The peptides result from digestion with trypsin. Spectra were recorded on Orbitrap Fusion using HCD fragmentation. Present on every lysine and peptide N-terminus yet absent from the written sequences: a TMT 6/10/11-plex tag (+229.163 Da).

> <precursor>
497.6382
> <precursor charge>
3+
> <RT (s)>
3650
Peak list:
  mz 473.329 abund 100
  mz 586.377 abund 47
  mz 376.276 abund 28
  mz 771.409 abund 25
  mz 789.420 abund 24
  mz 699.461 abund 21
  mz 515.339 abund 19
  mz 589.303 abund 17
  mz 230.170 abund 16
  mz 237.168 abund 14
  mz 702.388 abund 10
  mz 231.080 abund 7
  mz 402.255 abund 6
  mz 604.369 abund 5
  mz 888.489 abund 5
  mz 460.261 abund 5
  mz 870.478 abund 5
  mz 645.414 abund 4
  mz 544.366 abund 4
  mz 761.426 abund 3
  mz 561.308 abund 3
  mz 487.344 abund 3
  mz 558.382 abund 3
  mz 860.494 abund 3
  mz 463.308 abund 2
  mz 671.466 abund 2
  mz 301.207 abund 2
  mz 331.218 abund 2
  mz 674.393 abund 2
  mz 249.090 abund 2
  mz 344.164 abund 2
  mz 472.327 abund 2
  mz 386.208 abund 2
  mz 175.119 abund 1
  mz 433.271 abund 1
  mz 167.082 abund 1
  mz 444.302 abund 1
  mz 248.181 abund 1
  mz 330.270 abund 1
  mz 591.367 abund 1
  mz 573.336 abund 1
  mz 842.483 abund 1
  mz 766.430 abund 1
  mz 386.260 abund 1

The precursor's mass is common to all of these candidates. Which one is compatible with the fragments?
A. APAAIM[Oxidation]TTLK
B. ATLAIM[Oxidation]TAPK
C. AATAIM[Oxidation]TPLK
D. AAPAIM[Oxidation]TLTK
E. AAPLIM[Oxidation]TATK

ATLAIM[Oxidation]TAPK, listed as B.

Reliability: confident
Peak assignments:
230.170	intact tag
231.080	internal M[Oxidation]T-H2O
237.168	y2^2
249.090	internal M[Oxidation]T
301.207	b1
376.276	y1
402.255	b2
473.329	y2
487.344	a3
515.339	b3
544.366	y3
558.382	a4
586.377	b4
645.414	y4
671.466	a5
699.461	b5